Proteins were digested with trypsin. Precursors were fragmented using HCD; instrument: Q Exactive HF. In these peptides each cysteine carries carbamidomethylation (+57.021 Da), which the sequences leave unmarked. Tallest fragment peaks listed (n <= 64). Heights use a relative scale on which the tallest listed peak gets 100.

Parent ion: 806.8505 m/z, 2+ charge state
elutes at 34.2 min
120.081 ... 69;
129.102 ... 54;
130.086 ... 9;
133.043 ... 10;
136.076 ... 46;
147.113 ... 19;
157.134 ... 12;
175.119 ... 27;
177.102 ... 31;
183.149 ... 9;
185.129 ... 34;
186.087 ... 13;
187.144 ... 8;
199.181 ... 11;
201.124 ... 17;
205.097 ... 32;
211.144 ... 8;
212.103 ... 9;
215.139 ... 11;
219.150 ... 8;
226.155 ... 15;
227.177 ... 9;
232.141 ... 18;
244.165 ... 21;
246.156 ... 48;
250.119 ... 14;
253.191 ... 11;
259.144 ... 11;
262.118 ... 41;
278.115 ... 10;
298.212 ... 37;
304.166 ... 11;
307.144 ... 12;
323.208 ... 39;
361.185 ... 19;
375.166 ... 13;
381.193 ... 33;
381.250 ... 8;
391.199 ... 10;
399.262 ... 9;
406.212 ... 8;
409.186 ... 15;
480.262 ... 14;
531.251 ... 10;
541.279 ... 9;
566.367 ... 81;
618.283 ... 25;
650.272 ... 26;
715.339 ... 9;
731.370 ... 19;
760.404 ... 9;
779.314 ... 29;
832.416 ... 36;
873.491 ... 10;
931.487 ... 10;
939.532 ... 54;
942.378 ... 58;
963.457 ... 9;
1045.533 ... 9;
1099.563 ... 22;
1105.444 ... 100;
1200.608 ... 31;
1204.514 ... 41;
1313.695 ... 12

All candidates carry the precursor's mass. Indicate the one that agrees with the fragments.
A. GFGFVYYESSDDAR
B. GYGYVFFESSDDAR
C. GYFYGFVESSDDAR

A, that is, GFGFVYYESSDDAR.

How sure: very strong
Marked peaks: 120.081 imm(F) | 136.076 imm(Y) | 175.119 y1 | 177.102 a2 | 205.097 b2 | 246.156 y2 | 262.118 b3 | 304.166 int. GFV | 361.185 y3 | 381.193 a4 | 409.186 b4 | 650.272 y6 | 779.314 y7 | 942.378 y8 | 1105.444 y9 | 1204.514 y10